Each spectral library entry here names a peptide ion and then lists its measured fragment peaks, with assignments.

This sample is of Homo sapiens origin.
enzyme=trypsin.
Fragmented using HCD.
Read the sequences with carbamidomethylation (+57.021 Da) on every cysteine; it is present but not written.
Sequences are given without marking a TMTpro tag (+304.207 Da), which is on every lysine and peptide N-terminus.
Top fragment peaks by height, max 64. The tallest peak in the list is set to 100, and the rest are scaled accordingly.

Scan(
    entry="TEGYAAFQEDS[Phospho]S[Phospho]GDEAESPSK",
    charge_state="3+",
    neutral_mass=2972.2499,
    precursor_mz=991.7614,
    mz=[120.081, 136.075, 157.097, 167.081, 175.119, 196.071, 227.842, 230.170, 233.180, 241.082, 245.077, 276.134, 305.213, 311.098, 318.206, 347.203, 388.287, 406.261, 422.130, 426.125, 440.140, 451.319, 507.273, 535.303, 537.156, 538.350, 555.166, 559.282, 563.299, 592.325, 635.404, 666.197, 677.414, 722.435, 727.393, 752.422, 755.388, 757.346, 761.427, 801.411, 817.472, 826.425, 833.467, 851.477, 869.468, 894.155, 897.462, 900.160, 920.811, 922.515, 926.814, 932.820, 959.473, 1016.533, 1024.581, 1044.530, 1172.588, 1177.618, 1229.583, 1230.589, 1275.593, 1301.630, 1327.559, 1416.658],
    intensity=[35.2, 8.4, 6.9, 6.9, 11.2, 7.0, 18.0, 17.5, 8.1, 7.1, 6.3, 6.9, 18.6, 13.4, 7.0, 21.3, 10.4, 9.8, 8.1, 9.7, 7.8, 43.0, 7.8, 15.6, 9.1, 22.1, 6.1, 26.6, 12.6, 21.4, 100.0, 8.5, 17.5, 67.9, 19.3, 19.6, 42.6, 6.8, 7.9, 12.4, 17.3, 53.3, 6.9, 24.0, 6.1, 32.1, 61.4, 9.8, 8.8, 16.2, 35.8, 7.0, 20.3, 7.0, 8.3, 37.1, 23.6, 32.8, 19.4, 19.9, 7.6, 15.7, 8.2, 8.7],
    label=["imm F", "imm Y", "", "", "", "", "", "", "", "", "int ED", "int FQ", "tag ion", "", "y3^2", "", "", "b1", "", "", "", "y1", "", "b2", "", "y2", "", "", "", "b3", "y3", "", "", "y4", "a4", "", "b4", "", "", "", "", "b5", "y5-18", "y5", "a6", "", "b6", "", "", "y6", "", "", "", "a7", "", "b7", "b8", "", "", "", "", "b9", "", "b10"]
)
Match confidence: high, 99%

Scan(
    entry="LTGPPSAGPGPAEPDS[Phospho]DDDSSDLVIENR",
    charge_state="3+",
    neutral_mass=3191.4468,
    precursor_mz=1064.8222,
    mz=[141.102, 155.081, 158.092, 169.097, 175.119, 212.103, 213.087, 226.118, 252.134, 272.135, 289.161, 295.176, 298.139, 305.214, 323.171, 380.192, 390.303, 397.135, 418.204, 418.298, 424.219, 452.213, 509.234, 512.161, 519.345, 531.287, 558.356, 561.317, 576.367, 627.188, 630.356, 673.419, 743.439, 829.509, 829.859, 830.361, 839.493, 857.504, 858.465, 878.847, 879.349, 900.545, 910.530, 916.278, 928.541, 945.498, 985.562, 1032.530, 1055.964, 1139.636, 1147.557, 1262.582, 1263.584, 1307.724, 1436.769, 1437.772, 1446.631, 1447.633, 1562.660, 1641.700, 1658.709, 1659.713, 1756.686, 1757.690],
    intensity=[22.7, 38.6, 9.5, 24.0, 35.1, 11.5, 12.5, 9.5, 12.7, 17.7, 61.7, 11.2, 26.4, 17.1, 18.6, 8.6, 22.7, 11.2, 53.1, 55.9, 8.8, 22.4, 10.3, 11.7, 50.1, 90.6, 11.3, 13.1, 100.0, 10.5, 36.6, 19.4, 47.6, 11.9, 17.3, 27.7, 12.1, 38.2, 10.4, 9.1, 14.8, 13.8, 20.4, 13.3, 61.9, 17.4, 83.4, 36.2, 11.2, 30.5, 19.6, 15.3, 16.3, 11.6, 26.8, 33.6, 10.7, 13.6, 11.0, 10.3, 45.3, 71.7, 9.3, 15.6],
    label=["int PA-28", "int GP", "y1-17", "int PA", "y1", "int GPG", "int PD", "int AGP", "int GPP", "y2-17", "y2", "", "int PAE", "tag ion", "int PGPA", "", "a1", "", "y3", "b1", "", "int PGPAE", "", "", "b2", "y4", "b3-18", "", "b3", "", "y5", "b4", "y6", "a6", "y15-98^2", "y15-98^2 isotope", "b6-18", "b6", "y7", "y15^2", "y15^2 isotope", "a7", "b7-18", "", "b7", "y8", "b8", "y9", "", "b10", "y10", "y11", "y11 isotope", "b12", "b13", "b13 isotope", "y13-98", "y13-98 isotope", "", "", "y15-98", "y15-98 isotope", "y15", "y15 isotope"]
)
Match confidence: high, 99%

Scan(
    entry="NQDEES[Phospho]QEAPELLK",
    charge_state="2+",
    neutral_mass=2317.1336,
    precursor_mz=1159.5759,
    mz=[123.400, 138.055, 175.119, 199.108, 204.086, 227.102, 227.837, 227.845, 230.170, 232.177, 233.180, 305.214, 323.224, 327.130, 340.186, 388.287, 391.262, 418.298, 419.256, 451.319, 547.315, 564.403, 604.361, 662.341, 677.487, 719.387, 791.383, 833.430, 892.430, 903.581, 918.520, 920.426, 946.515, 974.617, 989.447, 1032.563, 1060.557, 1101.577, 1103.659, 1110.583, 1117.505, 1119.590, 1131.629, 1150.570, 1151.057, 1218.552, 1231.719, 1246.548, 1264.561, 1289.594, 1300.559, 1300.741, 1317.585, 1335.592, 1344.523, 1415.562, 1429.784, 1543.677, 1558.826, 1656.760, 1769.846, 2059.026, 2063.027, 2066.033],
    intensity=[3.7, 5.3, 3.7, 2.6, 3.1, 6.0, 3.2, 10.0, 11.8, 2.1, 3.1, 9.0, 2.1, 2.0, 2.5, 3.8, 2.3, 3.2, 9.3, 28.8, 6.6, 13.8, 2.1, 19.4, 10.4, 5.8, 9.8, 6.6, 2.1, 40.5, 2.3, 8.3, 4.5, 12.6, 7.8, 3.3, 19.7, 10.0, 3.5, 100.0, 7.4, 14.2, 3.5, 2.5, 3.1, 2.5, 2.6, 15.0, 4.2, 2.9, 2.2, 2.8, 18.4, 4.7, 4.8, 7.4, 3.2, 3.7, 3.9, 4.3, 5.1, 5.4, 6.9, 6.5],
    label=["", "", "", "int PE-28", "", "int PE", "", "", "", "", "", "tag ion", "", "", "int PEL", "", "a1", "", "b1", "y1", "b2", "y2", "", "b3", "y3", "", "b4", "", "a5", "y5", "", "b5", "", "y6", "b6-98", "", "", "", "y7", "p-98^2", "b7-98", "", "", "p-18^2", "p-17^2", "", "y8", "b8-98", "", "", "", "y9-98", "b9-98", "", "b8", "b9", "y10-98", "b11-98", "y11-98", "b12-98", "b13-98", "", "", ""]
)
Match confidence: high, 99%

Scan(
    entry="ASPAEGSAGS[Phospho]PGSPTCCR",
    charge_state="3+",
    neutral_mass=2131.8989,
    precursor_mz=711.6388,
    mz=[155.081, 167.081, 169.061, 175.119, 196.108, 224.103, 227.840, 230.170, 242.113, 244.165, 247.128, 266.674, 305.214, 335.149, 344.181, 347.144, 348.255, 368.156, 376.250, 380.711, 381.655, 388.287, 409.222, 443.733, 445.272, 463.282, 467.696, 495.179, 530.718, 540.323, 548.371, 549.327, 589.311, 590.364, 596.226, 599.036, 603.377, 605.039, 625.691, 631.373, 631.695, 637.026, 637.698, 646.358, 664.353, 676.252, 679.017, 693.279, 697.011, 716.461, 760.414, 780.310, 817.436, 837.332, 876.472, 886.456, 904.467, 934.384, 975.504, 1060.427, 1101.547, 1131.464, 1218.500, 1275.517],
    intensity=[10.2, 12.2, 6.8, 12.7, 24.6, 28.1, 9.6, 12.3, 8.7, 10.7, 7.4, 7.6, 22.7, 7.6, 25.9, 7.8, 6.6, 9.5, 24.8, 11.7, 6.7, 17.1, 10.8, 10.3, 20.0, 71.4, 15.0, 12.3, 22.1, 6.5, 40.2, 8.6, 9.6, 6.6, 10.1, 15.6, 15.0, 13.5, 8.0, 66.8, 23.7, 10.1, 20.0, 12.9, 27.1, 9.8, 11.2, 100.0, 6.5, 29.8, 32.9, 37.4, 21.1, 47.1, 8.5, 13.4, 20.7, 39.7, 18.3, 54.4, 17.2, 16.8, 6.6, 9.7],
    label=["int PG", "", "", "y1", "", "int PGS-18", "", "", "int PGS", "", "", "", "tag ion", "y2", "", "y5^2", "a1", "", "b1", "", "y6-18^2", "", "", "", "b2-18", "b2", "y8^2", "y3", "y10-98^2", "", "", "", "", "", "y4", "", "a4", "", "", "b4", "", "", "", "", "", "y5-17", "", "y5", "", "", "b5", "y6", "b6", "y7", "a7", "b7-18", "b7", "y8", "b8", "y10-98", "b10-98", "y11-98", "y12-98", "y13-98"]
)
Match confidence: high, 99%

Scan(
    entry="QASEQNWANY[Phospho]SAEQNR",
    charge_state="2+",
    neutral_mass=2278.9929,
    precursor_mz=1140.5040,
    mz=[138.055, 144.065, 158.092, 168.065, 175.119, 186.076, 204.086, 227.066, 227.843, 230.170, 233.180, 241.082, 272.135, 289.162, 305.213, 400.194, 405.277, 417.220, 433.272, 451.319, 504.309, 546.262, 591.339, 617.298, 693.890, 704.331, 720.382, 848.445, 947.361, 962.486, 1061.400, 1062.404, 1083.008, 1092.014, 1100.516, 1101.019, 1120.563, 1121.568, 1123.486, 1131.995, 1132.496, 1133.440, 1148.565, 1149.566, 1219.601, 1318.514, 1416.536, 1432.562, 1433.559, 1543.596, 1544.596, 1768.773, 1777.686, 1848.735, 2021.877, 2026.903, 2040.890, 2045.908, 2106.857, 2118.858, 2119.855, 2120.859, 2123.866, 2125.873],
    intensity=[29.2, 7.9, 11.1, 8.1, 40.3, 12.8, 16.6, 7.8, 53.5, 18.7, 8.0, 10.9, 13.3, 10.8, 18.2, 8.9, 15.8, 25.9, 52.8, 7.3, 31.8, 10.5, 13.0, 11.0, 8.9, 15.8, 21.4, 14.6, 7.4, 17.7, 9.7, 10.3, 11.9, 87.6, 10.2, 100.0, 7.4, 8.6, 12.3, 41.4, 67.3, 18.4, 10.1, 11.2, 8.3, 13.2, 8.5, 9.3, 10.6, 7.9, 13.2, 8.4, 14.2, 24.0, 11.0, 12.9, 14.6, 10.5, 7.8, 11.2, 16.4, 24.9, 10.9, 21.0],
    label=["", "", "y1-17", "", "y1", "", "", "", "", "", "", "", "y2-17", "y2", "tag ion", "y3-17", "a1", "y3", "b1", "", "b2", "y4", "b3", "y5", "", "y6", "b4", "b5", "y7", "b6", "y8", "y8 isotope", "", "", "", "", "a7", "a7 isotope", "", "p-17^2", "p-17^2 isotope", "", "b7", "b7 isotope", "b8", "y10", "", "y11", "y11 isotope", "y12-17", "y12-17 isotope", "", "", "", "", "", "", "", "", "", "", "", "", ""]
)
Match confidence: high, 99%